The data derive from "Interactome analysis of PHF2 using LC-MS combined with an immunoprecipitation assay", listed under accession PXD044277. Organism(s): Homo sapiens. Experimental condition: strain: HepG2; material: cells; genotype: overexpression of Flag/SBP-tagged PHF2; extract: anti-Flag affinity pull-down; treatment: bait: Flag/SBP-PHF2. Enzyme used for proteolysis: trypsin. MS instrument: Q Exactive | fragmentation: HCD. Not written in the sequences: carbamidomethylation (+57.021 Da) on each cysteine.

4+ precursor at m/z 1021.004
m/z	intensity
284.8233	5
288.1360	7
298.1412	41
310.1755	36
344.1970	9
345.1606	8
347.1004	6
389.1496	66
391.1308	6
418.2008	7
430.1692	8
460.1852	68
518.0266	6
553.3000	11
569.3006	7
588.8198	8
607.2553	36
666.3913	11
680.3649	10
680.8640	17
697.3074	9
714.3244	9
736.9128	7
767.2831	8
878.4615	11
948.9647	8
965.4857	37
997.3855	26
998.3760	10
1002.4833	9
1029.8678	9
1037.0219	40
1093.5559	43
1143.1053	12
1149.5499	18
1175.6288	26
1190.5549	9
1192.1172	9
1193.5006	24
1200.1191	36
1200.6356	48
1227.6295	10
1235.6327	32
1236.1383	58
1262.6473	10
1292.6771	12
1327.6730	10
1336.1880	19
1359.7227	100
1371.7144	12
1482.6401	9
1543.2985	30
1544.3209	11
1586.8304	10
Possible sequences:
1. DCLAFCTEPVFASLANVLGNWENLPSPISPDIKDYK (0.99)
Explained intensity: 67%
Backbone bonds with an ion: 21 of 35
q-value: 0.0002
Organism: Homo sapiens
Observed mass: 4079.987 Da
Ion assignments: y12 at 1359.7227, b4 at 460.1852, b3 at 389.1496, y22++ iso1 at 1236.1383, y19++ at 1093.5559, y18++ at 1037.0219, y8 at 965.4857, y2 at 310.1755, b5 at 607.2553, y21++ at 1200.1191, y22++ at 1235.6327, b8 at 997.3855, y10 at 1175.6288, b10 at 1193.5006, y20++ at 1143.1053, y7 at 878.4615, y5 at 666.3913, y4 at 553.3000, y11 at 1262.6473, y14 at 1586.8304, y12++ at 680.3649, int(PVF) at 344.1970, int(CLA) at 345.1606, b6 at 767.2831, y13++ at 736.9128, int(CTE) at 391.1308